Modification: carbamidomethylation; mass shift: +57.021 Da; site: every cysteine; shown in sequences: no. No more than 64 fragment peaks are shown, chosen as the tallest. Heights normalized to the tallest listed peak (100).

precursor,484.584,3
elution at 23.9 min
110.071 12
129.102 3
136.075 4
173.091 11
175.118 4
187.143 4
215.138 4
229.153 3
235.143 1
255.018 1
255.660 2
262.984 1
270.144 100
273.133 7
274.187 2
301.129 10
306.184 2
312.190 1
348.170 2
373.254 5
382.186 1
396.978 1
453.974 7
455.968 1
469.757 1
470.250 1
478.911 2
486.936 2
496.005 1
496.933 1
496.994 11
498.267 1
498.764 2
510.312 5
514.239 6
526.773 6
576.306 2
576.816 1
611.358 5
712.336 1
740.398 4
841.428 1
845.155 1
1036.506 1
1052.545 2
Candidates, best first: {"HYVGGPTETHVVR": "99%"}
Modified residues: none | Theoretical neutral mass: 1450.7317 Da | Source protein: Tripeptidyl-peptidase 1 (TPP1, O14773) | Location: 140-152 | Measured neutral mass: 1450.730 Da | Order not fixed by the main ion series: H1-Y2, P6-T7
Peak identities: {"110.071": "H immonium", "136.075": "Y immonium", "175.118": "y1", "255.660": "y4^2", "273.133": "a2", "274.187": "y2", "301.129": "b2", "306.184": "y5^2", "373.254": "y3", "382.186": "b3-18", "469.757": "y8^2", "478.911": "p-17^3", "498.267": "y9^2", "510.312": "y4", "514.239": "b5", "526.773": "y10^2", "576.306": "y11^2", "611.358": "y5", "712.336": "b7", "740.398": "y6", "1052.545": "y10"}

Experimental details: The sample originates from Homo sapiens. Note that fragmentation was by HCD.